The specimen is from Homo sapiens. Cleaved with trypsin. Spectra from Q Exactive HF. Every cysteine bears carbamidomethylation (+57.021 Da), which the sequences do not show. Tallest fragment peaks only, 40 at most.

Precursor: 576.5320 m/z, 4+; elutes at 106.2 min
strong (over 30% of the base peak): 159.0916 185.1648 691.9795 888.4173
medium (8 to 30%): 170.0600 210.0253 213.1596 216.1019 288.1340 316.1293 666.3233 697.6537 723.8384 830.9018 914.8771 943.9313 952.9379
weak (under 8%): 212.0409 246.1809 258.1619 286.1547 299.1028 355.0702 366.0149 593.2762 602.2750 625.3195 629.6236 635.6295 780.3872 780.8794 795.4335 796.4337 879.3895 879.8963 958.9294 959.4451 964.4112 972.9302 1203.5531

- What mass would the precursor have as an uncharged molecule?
  First m/z − 1.00728, then × 4: 2302.099 Da.

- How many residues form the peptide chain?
  It has 18 residues.

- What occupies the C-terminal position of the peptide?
  Lysine, symbol K.

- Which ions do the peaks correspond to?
  - y2, 246.1809
- y9, 1203.5531
- y9²⁺, 602.2750
- y10²⁺, 666.3233
- y11²⁺, 723.8384
- y13²⁺, 830.9018
- y14²⁺, 888.4173
- y15²⁺, 952.9379
- y15³⁺, 635.6295
- y16³⁺, 697.6537
- b2, 213.1596
- y9-H2O²⁺, 593.2762
- y14-NH3²⁺, 879.8963
- y15-H2O²⁺, 943.9313
- a2, 185.1648
- int. VW-CO, 258.1619
- int. VW, 286.1547
- int. WE-CO, 288.1340
- int. WE, 316.1293
- imm W, 159.0916

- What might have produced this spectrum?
  LVWEDTLDKYCDREYAVK, 99%